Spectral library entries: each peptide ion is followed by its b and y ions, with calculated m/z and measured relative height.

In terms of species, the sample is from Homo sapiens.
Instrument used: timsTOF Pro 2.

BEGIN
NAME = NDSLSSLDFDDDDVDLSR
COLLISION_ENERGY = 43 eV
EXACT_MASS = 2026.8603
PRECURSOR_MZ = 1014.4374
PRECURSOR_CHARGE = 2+
230.0771  52 = b2;
317.1092  100 = b3;
375.2350  75 = y3;
430.1932  83 = b4;
490.2620  78 = y4;
517.2253  74 = b5;
589.3304  61 = y5;
604.2573  63 = b6;
704.3574  69 = y6;
717.3414  100 = b7;
819.3843  66 = y7;
832.3683  32 = b8;
934.4113  57 = y8;
979.4367  59 = b9;
1049.4382  19 = y9;
1094.4636  80 = b10;
1196.5066  64 = y10;
1311.5336  55 = y11;
1424.6176  20 = y12;
1598.6816  38 = y14
END

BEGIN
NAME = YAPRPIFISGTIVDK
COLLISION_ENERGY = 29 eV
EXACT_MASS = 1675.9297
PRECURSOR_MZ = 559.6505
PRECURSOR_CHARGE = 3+
349.7029  29 = b6^2+;
361.2082  27 = y3;
479.7791  22 = b8^2+;
575.3399  21 = y5;
632.3614  26 = y6;
673.3956  19 = y12^2+;
698.3984  30 = b6;
719.3934  21 = y7;
721.9219  100 = y13^2+;
757.4405  19 = y14^2+;
832.4775  17 = y8;
845.4669  40 = b7;
958.5509  24 = b8;
1102.6044  17 = b10
END

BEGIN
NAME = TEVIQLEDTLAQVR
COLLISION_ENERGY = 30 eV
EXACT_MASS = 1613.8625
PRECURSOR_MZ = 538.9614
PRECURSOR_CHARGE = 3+
274.1874  53 = y2;
330.1660  86 = b3;
344.2110  34 = y6^2+;
402.2459  49 = y3;
443.2500  100 = b4;
473.2831  75 = y4;
571.3086  31 = b5;
586.3671  61 = y5;
684.3926  56 = b6;
687.4148  95 = y6;
802.4418  57 = y7;
931.4843  37 = y8;
1044.5684  32 = y9
END

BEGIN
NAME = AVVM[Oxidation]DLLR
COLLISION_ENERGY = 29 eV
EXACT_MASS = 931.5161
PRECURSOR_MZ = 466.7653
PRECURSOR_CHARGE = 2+
270.1812  4 = b3;
288.2030  7 = y2;
401.2871  33 = y3;
417.2166  3 = b4;
516.3140  54 = y4;
532.2436  4 = b5;
645.3276  4 = b6;
663.3494  100 = y5;
762.4178  100 = y6;
861.4863  4 = y7
END

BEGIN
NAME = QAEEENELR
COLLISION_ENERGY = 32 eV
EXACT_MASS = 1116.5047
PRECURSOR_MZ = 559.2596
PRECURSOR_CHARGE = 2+
329.1456  72 = b3;
458.1881  36 = b4;
531.2885  56 = y4;
587.2308  36 = b5;
660.3311  83 = y5;
789.3737  31 = y6;
918.4163  100 = y7;
943.4003  41 = b8;
989.4534  28 = y8
END

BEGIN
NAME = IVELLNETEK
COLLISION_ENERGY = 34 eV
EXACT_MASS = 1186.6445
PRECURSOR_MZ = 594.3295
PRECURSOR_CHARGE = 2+
276.1554  49 = y2;
342.2024  48 = b3;
377.2031  89 = y3;
506.2457  28 = y4;
620.2886  70 = y5;
733.3727  100 = y6;
811.4560  34 = b7;
846.4567  73 = y7;
975.4993  22 = y8;
1041.5463  23 = b9;
1074.5677  30 = y9
END

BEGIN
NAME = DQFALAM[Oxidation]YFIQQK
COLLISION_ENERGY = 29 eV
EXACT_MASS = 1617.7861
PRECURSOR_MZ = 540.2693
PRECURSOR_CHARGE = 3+
403.2299  59 = y3;
516.3140  80 = y4;
575.2824  74 = b5;
646.3195  68 = b6;
663.3824  100 = y5;
826.4457  28 = y6
END